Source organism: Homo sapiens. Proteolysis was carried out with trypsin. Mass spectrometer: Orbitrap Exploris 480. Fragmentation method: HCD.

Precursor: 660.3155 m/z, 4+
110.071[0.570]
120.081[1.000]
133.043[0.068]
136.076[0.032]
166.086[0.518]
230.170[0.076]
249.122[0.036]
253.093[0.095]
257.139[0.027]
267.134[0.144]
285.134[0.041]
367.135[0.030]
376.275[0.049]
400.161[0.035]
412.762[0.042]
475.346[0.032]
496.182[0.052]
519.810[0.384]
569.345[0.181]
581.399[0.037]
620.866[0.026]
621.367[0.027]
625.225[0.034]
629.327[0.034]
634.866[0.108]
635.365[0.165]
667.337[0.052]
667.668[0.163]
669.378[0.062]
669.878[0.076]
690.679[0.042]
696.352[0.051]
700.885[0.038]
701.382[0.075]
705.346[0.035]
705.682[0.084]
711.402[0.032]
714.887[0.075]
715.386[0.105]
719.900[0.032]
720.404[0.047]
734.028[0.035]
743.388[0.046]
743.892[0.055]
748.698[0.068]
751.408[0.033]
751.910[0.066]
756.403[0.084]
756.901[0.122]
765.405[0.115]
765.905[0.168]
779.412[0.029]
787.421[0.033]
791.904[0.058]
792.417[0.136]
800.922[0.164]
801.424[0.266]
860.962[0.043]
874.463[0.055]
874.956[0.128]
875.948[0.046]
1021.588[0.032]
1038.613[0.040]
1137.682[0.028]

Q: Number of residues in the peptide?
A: 20 amino acid residues.

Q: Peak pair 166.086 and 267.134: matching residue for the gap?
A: The difference is 101.048, which corresponds to threonine (T), residue mass 101.048.

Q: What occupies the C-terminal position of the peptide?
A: The residue is phenylalanine (F).

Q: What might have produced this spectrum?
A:
1) (tmt)-LVRPEVDVMC(cam)TAFHDNEETF - 99%

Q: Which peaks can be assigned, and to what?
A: [(110.071, "immonium H"), (120.081, "immonium F"), (133.043, "immonium C(cam)"), (166.086, "y1"), (230.170, "cleaved tag"), (249.122, "y2-H2O"), (253.093, "internal HD"), (257.139, "internal FH-CO"), (267.134, "y2"), (285.134, "internal FH"), (367.135, "internal HDN"), (400.161, "internal FHD"), (412.762, "b5++"), (496.182, "internal HDNE"), (519.810, "b7++"), (569.345, "b8++"), (581.399, "b3-NH3"), (634.866, "b9++"), (635.365, "b9++ isotope"), (667.337, "b15+++"), (705.346, "b16+++"), (705.682, "b16+++ isotope"), (714.887, "b10++"), (715.386, "b10++ isotope"), (756.403, "b11-H2O++"), (756.901, "b11-H2O++ isotope"), (765.405, "b11++"), (765.905, "b11++ isotope"), (800.922, "b12++"), (801.424, "b12++ isotope"), (874.463, "b13++"), (1021.588, "b7-NH3"), (1038.613, "b7"), (1137.682, "b8")]

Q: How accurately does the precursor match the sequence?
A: The calculated m/z is 660.3174, so the error is -2.9 ppm.